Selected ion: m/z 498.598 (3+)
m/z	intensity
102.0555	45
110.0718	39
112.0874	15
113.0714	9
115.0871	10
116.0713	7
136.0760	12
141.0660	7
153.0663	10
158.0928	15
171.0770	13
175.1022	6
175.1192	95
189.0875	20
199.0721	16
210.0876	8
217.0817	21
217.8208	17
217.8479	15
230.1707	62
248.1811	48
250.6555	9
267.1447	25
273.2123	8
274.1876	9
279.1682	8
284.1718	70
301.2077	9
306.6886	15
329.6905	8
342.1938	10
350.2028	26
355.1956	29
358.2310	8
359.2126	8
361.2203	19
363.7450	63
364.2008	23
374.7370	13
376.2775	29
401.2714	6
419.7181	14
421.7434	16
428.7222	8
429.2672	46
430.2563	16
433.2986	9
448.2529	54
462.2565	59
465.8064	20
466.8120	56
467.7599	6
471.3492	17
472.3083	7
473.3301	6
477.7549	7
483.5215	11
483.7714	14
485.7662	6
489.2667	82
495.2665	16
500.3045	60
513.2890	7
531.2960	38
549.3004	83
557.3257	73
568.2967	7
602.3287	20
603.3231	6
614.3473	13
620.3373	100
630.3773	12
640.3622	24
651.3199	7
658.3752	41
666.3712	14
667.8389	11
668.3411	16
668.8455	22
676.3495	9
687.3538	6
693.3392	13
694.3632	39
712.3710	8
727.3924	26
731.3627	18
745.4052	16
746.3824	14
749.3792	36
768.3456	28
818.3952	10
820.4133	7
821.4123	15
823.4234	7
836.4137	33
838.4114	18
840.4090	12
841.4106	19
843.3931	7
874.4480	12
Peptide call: [+229.1629]-AGAAGTSEATSSVR
Assignment confidence: 0.99
Monoisotopic mass: 1492.7684 Da | Bond coverage: 13 of 13 | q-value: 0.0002 | From protein: Basal cell adhesion molecule (Bcam, Q9ESS6) | Position in protein: 123-136 | Taxon: Rattus norvegicus | Observed mass: 1492.772 Da
Assigned peaks:
175.1192: y1
274.1876: y2
361.2203: y3
448.2529: y4
549.3004: y5
620.3373: y6
749.3792: y7
836.4137: y8
301.2077: b1
358.2310: b2
429.2672: b3
500.3045: b4
557.3257: b5
658.3752: b6
745.4052: b7
874.4480: b8
158.0928: y1-NH3
602.3287: y6-H2O
731.3627: y7-H2O
818.3952: y8-H2O
640.3622: b6-H2O
727.3924: b7-H2O
273.2123: a1
401.2714: a3
472.3083: a4
630.3773: a6
102.0555: imm. E
112.0874: imm. R-NH3
230.1707: whole tag

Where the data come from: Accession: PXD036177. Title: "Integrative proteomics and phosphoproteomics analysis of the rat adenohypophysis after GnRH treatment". The material is from Rattus norvegicus. Sample details: material: adenohypophysis; multiplexed conditions: negative control and GnRH (gonadorelin) treated. The digesting enzyme was trypsin. Acquisition: HCD on Q Exactive HF.